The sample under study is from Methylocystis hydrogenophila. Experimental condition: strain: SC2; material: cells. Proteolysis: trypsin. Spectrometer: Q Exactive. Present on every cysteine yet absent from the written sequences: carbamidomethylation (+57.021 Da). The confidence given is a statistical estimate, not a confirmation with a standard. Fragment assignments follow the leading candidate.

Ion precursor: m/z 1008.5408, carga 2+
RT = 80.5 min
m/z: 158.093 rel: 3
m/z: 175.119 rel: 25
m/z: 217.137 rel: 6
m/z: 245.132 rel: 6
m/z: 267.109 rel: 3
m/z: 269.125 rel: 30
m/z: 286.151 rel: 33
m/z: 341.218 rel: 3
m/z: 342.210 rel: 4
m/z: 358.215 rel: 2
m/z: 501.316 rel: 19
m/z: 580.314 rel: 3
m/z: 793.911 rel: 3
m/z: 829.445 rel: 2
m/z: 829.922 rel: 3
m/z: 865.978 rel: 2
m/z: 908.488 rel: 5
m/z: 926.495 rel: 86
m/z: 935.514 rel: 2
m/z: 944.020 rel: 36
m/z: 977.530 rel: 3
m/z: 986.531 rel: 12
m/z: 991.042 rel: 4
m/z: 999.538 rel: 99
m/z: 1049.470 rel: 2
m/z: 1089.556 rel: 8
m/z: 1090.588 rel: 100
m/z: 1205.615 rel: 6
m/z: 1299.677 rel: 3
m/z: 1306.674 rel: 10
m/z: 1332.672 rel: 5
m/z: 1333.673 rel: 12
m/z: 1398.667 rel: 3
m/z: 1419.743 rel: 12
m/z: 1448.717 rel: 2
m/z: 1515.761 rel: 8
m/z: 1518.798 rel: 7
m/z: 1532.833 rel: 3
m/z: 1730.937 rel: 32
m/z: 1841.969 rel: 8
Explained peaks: 175.119 y1 +R, 501.316 y5, 1090.588 y10, 1205.615 y11 +D, 1306.674 y12 +T, 1419.743 y13 +L, 1532.833 y14 +I, 1730.937 y16 +PT, 865.978 y16^2, 944.020 y17^2 +R, 286.151 b2 +ER, 926.495 b8, 1089.556 b9 +Y, 1515.761 b13, 793.911 b14^2 +A, 1841.969 b17 +ALA, 158.093 y1-NH3, 342.210 y3-NH3, 935.514 y17-NH3^2, 269.125 b2-NH3, 580.314 b5-NH3, 908.488 b8-H2O, 999.538 precursor-H2O^2
Ranking: {"ERPTILTDYPVSE[Methyl]AALAR": "leaning, 75%"}
Measured neutral mass: 2015.067 Da